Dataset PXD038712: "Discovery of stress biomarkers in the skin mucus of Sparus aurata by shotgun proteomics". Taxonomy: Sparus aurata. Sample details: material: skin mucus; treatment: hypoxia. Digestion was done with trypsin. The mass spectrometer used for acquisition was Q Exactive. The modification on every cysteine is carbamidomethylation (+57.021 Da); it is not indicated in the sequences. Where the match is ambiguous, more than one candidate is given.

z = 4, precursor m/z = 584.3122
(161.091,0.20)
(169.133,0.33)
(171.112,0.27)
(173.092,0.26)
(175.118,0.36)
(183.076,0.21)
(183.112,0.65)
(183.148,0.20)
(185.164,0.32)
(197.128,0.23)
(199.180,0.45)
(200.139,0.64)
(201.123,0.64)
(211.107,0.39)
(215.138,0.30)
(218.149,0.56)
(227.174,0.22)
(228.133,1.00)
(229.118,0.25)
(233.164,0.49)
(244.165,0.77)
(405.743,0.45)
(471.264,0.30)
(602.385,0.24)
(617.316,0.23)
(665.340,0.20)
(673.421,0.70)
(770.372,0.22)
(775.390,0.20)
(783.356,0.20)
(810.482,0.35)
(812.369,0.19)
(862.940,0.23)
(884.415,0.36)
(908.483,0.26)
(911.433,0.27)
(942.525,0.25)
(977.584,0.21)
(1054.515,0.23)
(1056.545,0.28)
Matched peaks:
218.149  y2
602.385  y6
673.421  y7
810.482  y8
405.743  y8^2
471.264  y9^2
1056.545  y10
665.340  y20^3
228.133  b2
201.123  y2-NH3
211.107  b2-NH3
200.139  a2
171.112  int AV
173.092  int TA
Putative peptide: INLNGVHTSSGVVDMHAVTALAK, probable
Calculated mass: 2333.2162 Da
Precursor mass error: +1.5 ppm
Intensity explained: 45%
Bonds covered: 8 of 22
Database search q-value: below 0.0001
Measured neutral mass: 2333.220 Da
Residues whose order the peaks leave open: I1-N2, N4-V13, V18-L21, A22-K23